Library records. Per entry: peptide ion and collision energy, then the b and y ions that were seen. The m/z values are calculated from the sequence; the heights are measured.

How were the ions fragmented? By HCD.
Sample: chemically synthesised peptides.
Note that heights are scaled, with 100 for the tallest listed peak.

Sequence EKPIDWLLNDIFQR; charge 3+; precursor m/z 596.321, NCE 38
175.119 36 y1
258.145 15 b2
282.169 1 y4++
303.178 19 y2
450.246 88 y3
468.282 6 b4
563.330 84 y4
583.309 9 b5
678.357 46 y5
769.388 17 b6
792.400 100 y6
882.472 9 b7
905.484 48 y7
995.556 1 b8
1018.568 5 y8
1224.626 1 b10
1319.674 2 y10

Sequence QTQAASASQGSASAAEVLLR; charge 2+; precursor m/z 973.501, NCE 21
175.119 58 y1
288.203 28 y2
358.172 19 b3
401.287 36 y3
429.209 32 b4
500.246 46 b5
500.355 16 y4
587.278 36 b6
629.398 23 y5
658.315 29 b7
700.435 25 y6
745.348 25 b8
771.472 18 y7
858.504 48 y8
858.947 24 y18++
873.406 33 b9
929.541 18 y9
1016.573 37 y10
1073.595 100 y11
1201.654 52 y12
1288.686 70 y13
1359.723 36 y14
1446.755 66 y15
1517.792 22 y16
1588.829 18 y17

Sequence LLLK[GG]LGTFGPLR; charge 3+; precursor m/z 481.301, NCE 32
175.119 18 y1
193.132 11 y3++
221.642 2 y4++
227.175 47 b2
288.203 5 y2
295.176 6 y5++
340.259 3 b3
385.256 36 y3
442.277 100 y4
551.822 16 y9++
582.397 8 b4
589.346 64 y5
608.364 17 y10++
664.906 3 y11++
690.393 20 y6
695.481 3 b5
747.415 84 y7
752.503 4 b6
853.551 3 b7
860.499 97 y8
1102.637 9 y9

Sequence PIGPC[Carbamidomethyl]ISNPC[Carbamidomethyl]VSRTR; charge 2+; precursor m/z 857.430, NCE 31
175.119 20 y1
723.851 40 y12++
752.361 100 y13++
808.903 20 y14++

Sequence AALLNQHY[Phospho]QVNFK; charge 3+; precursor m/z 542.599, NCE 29
143.081 20 b2
147.113 8 y1
256.166 12 b3
294.181 11 y2
408.224 10 y3
507.293 3 y4
508.223 7 y7++
572.253 2 y8++
629.274 64 y9++
635.351 2 y5
685.816 94 y10++
742.358 100 y11++
777.877 33 y12++
878.381 8 y6
1015.440 9 y7
1257.541 1 y9

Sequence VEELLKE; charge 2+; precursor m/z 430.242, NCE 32
148.060 13 y1
229.118 61 b2
276.155 100 y2
358.161 17 b3
389.239 36 y3
471.245 4 b4
502.324 18 y4
631.366 41 y5
760.409 37 y6

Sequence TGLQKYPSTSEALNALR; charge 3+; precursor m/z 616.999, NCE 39
159.076 26 b2
175.119 51 y1
272.160 19 b3
288.203 11 y2
359.240 20 y3
394.719 3 b7++
400.219 17 b4
473.283 77 y4
528.314 8 b5
532.275 2 b10++
579.809 3 y11++
586.367 68 y5
657.404 100 y6
691.377 37 b6
725.388 2 y13++
786.447 42 y7
788.430 3 b7
789.418 2 y14++
873.479 45 y8
874.471 14 y16++
875.462 5 b8
974.527 20 y9
976.510 2 b9
1061.559 16 y10
1063.542 2 b10
1158.611 33 y11
1321.675 7 y12

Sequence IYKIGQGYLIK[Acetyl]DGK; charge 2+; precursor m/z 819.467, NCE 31
147.113 3 y1
204.134 25 y2
277.155 18 b2
319.161 23 y3
405.250 19 b3
462.253 2 b8++
489.267 52 y4
518.334 45 b4
575.355 7 b5
602.351 21 y5
681.393 58 y12++
703.414 7 b6
715.435 17 y6
760.435 3 b7
762.925 19 y13++
878.498 9 y7
923.499 3 b8
935.520 34 y8
1036.583 6 b9
1063.578 10 y9
1120.600 100 y10
1149.667 3 b10
1233.684 57 y11
1319.772 2 b11
1361.779 19 y12
1434.799 3 b12

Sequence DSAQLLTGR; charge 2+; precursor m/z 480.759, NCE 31
175.119 5 y1
203.066 15 b2
232.140 14 y2
274.103 7 b3
333.188 39 y3
402.162 13 b4
446.272 86 y4
559.356 100 y5
687.415 51 y6
758.452 26 y7
845.484 3 y8

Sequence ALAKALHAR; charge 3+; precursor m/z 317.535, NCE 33
175.119 72 y1
185.128 8 b2
192.111 5 y3++
246.156 17 y2
284.172 6 y5++
348.219 11 y6++
383.215 37 y3
496.299 38 y4
567.336 100 y5
695.431 8 y6

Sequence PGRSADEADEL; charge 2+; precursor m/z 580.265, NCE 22
132.102 5 y1
261.145 6 y2
357.164 1 b7++
376.171 4 y3
392.683 3 b8++
447.209 2 y4
450.196 35 b9++
469.252 1 b5
514.718 100 b10++
576.251 2 y5
584.279 7 b6
713.321 5 b7
784.358 8 b8
899.385 17 b9
1028.428 9 b10